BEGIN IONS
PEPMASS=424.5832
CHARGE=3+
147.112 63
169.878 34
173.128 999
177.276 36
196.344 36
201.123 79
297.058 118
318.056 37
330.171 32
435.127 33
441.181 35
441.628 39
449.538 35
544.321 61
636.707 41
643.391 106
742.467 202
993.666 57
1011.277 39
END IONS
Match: SLETVVVHFLK
Probability correct: 0.99
Explained intensity: 73%
Bonds covered: 5 of 10
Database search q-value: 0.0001
From protein: Eukaryotic translation initiation factor 3 subunit A (egl-45, P34339)
Protein positions: 86-96
Protein's organism: Caenorhabditis elegans
Neutral mass: 1270.728 Da
Stretches of unproven order: S1-L2, E3-V5, H8-L10
Ion assignments:
  147.112 y1
  173.128 a2
  201.123 b2
  544.321 y4
  643.391 y5
  742.467 y6

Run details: The specimen is from Caenorhabditis elegans. Sample details: material: whole worm lysate, RNA bait pulldown; time: gravid adult; medium: NGM plates with E. coli HB101. The proteins had been digested by trypsin. The instrument was Q Exactive. Fragment m/z values are singly charged equivalents where a charge could be assigned, and as recorded otherwise.